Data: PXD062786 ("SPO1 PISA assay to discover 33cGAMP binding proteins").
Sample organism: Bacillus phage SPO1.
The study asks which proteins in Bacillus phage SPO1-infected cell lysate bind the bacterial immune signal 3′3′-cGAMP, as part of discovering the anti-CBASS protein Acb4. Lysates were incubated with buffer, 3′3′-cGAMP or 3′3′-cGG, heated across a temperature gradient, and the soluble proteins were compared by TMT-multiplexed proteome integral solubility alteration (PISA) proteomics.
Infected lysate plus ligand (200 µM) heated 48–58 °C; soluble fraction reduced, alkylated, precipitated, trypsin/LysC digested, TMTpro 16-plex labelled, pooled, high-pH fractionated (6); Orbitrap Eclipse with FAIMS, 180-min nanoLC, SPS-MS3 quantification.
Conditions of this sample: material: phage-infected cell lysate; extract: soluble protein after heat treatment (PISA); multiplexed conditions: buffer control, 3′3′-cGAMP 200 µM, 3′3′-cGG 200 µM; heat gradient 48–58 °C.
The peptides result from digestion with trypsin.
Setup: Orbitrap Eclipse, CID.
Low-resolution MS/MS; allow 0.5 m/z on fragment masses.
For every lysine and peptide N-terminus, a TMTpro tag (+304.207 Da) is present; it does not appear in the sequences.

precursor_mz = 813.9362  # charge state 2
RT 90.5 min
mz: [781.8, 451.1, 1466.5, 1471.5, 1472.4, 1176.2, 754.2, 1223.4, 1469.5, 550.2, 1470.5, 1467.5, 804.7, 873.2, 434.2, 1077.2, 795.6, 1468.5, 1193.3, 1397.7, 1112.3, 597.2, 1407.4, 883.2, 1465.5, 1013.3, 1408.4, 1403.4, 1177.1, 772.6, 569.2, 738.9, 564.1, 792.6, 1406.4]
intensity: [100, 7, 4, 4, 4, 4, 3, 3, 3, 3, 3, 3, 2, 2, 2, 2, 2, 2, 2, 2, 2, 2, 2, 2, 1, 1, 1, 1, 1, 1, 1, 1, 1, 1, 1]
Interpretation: EYM(ox)EGFVK (confidence 0.90)
Mods: oxidation on M3 | Molecular formula: C62[13C]14H117N11[15N]4O21S | Share of listed intensity explained: 14% | Residues the ladder does not order: M3-E4, G5-F6
Interpreted peaks: 451.1 -> y1 +K; 550.2 -> y2 +V; 754.2 -> y4 +GF; 1193.3 -> y7 +YM(ox)E; 597.2 -> b2 +EY; 873.2 -> b4 +M(ox)E; 1077.2 -> b6 +GF; 569.2 -> a2; 804.7 -> precursor-H2O++